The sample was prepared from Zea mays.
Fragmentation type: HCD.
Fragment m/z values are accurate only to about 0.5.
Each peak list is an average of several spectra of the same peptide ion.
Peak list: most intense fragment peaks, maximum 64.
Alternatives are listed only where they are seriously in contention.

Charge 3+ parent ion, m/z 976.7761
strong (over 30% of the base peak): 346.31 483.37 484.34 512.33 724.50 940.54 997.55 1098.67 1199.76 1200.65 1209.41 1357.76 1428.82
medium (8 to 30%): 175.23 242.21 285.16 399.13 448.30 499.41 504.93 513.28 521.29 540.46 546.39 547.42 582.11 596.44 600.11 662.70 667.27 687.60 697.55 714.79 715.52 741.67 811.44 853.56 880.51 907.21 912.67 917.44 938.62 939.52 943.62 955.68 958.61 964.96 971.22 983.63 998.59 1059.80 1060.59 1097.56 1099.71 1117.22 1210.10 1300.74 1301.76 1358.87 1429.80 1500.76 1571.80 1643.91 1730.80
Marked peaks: 175.23 -> y1 | 242.21 -> y4(2+) | 285.16 -> b2 | 346.31 -> y3 | 399.13 -> b3 | 483.37 -> y4 | 499.41 -> y10(2+) | 512.33 -> b4 | 513.28 -> b4+i | 596.44 -> y5 | 600.11 -> b12(2+) | 724.50 -> y7 | 811.44 -> b7 | 853.56 -> y8 | 907.21 -> b20-H2O(2+) | 940.54 -> y9 | 971.22 -> parent-H2O(3+) | 997.55 -> y10 | 1059.80 -> y24(2+) | 1097.56 -> b11 | 1098.67 -> y11 | 1099.71 -> y11+i | 1117.22 -> y25(2+) | 1199.76 -> y12 | 1200.65 -> y12+i | 1209.41 -> y27(2+) | 1300.74 -> y13 | 1301.76 -> y13+i | 1357.76 -> y14 | 1358.87 -> y14+i | 1428.82 -> y15 | 1500.76 -> b16 | 1571.80 -> b17 | 1643.91 -> y18 | 1730.80 -> y19
Candidates:
1) HM(ox)NIPSN(deam)GASATSGSAAGTTTGSEGAIHGNR [99%]
Chemical formula: C115H186N40O48S; Theoretical neutral mass: 2927.3064 Da; Share of listed intensity explained: 68%; Cleavages seen: 21 of 30; Residues the ladder does not order: H1-M2, P5-S6, G8-A11, G14-A16, G25-A26, G29-N30